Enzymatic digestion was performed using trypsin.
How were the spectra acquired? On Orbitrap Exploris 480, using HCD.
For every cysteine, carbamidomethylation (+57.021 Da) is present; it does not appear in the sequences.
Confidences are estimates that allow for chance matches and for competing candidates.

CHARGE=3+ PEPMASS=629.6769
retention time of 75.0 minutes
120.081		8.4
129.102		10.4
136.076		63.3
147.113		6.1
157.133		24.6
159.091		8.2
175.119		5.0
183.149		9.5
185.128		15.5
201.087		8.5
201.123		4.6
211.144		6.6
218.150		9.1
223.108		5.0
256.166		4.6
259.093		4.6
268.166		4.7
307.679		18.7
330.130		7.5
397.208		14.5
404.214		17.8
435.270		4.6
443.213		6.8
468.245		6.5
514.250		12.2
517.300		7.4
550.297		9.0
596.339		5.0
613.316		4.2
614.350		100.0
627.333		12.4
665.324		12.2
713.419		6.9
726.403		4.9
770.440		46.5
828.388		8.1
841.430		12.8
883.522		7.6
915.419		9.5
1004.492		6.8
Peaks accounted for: 147.113 [y1 +K], 218.150 [y2 +A], 404.214 [y4 +GE], 517.300 [y5 +L], 614.350 [y6 +P], 307.679 [y6++], 713.419 [y7 +V], 770.440 [y8 +G], 883.522 [y9 +L], 185.128 [b2 +AL], 256.166 [b3 +A], 514.250 [b5 +EE], 627.333 [b6 +I], 726.403 [b7 +V], 841.430 [b8 +D], 1004.492 [b9 +Y], 129.102 [y1-H2O], 201.123 [y2-NH3], 596.339 [y6-H2O], 157.133 [a2], 183.149 [internal-PL-CO], 201.087 [internal-AE], 211.144 [internal-PL], 259.093 [internal-EE], 268.166 [internal-PLG], 330.130 [internal-AEE], 397.208 [internal-PLGE], 443.213 [internal-LAEE], 468.245 [internal-PLGEA], 136.076 [Imm-Y]
Match: ALAEEIVDYLGVPLGEAK (confidence 0.99)
Explained intensity: 86%
Cleavages seen: 14 of 17
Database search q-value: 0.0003
Measured neutral mass: 1886.009 Da
Residues whose order the peaks leave open: A1-L2, G15-E16